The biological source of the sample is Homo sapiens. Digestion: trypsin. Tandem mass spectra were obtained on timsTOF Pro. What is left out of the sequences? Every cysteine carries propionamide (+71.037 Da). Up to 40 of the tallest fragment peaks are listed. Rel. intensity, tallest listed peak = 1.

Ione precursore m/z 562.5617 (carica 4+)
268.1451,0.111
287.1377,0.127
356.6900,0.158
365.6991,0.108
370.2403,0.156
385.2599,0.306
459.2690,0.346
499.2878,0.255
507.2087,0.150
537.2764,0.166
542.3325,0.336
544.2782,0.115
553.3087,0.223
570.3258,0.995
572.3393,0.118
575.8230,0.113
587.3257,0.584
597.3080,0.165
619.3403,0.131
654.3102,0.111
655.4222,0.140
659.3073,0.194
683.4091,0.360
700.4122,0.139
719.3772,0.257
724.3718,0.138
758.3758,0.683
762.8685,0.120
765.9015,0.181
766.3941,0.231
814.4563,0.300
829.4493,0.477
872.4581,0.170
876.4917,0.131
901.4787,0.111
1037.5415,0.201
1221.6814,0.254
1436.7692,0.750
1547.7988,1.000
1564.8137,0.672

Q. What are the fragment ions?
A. 385.2599: y3 +PLR, 829.4493: y7, 1037.5415: y9 +HA, 575.8230: y10^2 +L, 1221.6814: y11 +A, 1436.7692: y13 +SQ, 1564.8137: y14 +Q, 370.2403: b4, 499.2878: b5 +E, 570.3258: b6 +A, 683.4091: b7 +L, 1547.7988: y14-NH3, 553.3087: b6-NH3, 542.3325: a6, 287.1377: int(SQA)

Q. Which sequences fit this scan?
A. KAAVEALQSQALHATSQQPLR (secure)

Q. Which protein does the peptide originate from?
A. Septin-8 (SEPTIN8, Q92599), residues 402 to 422.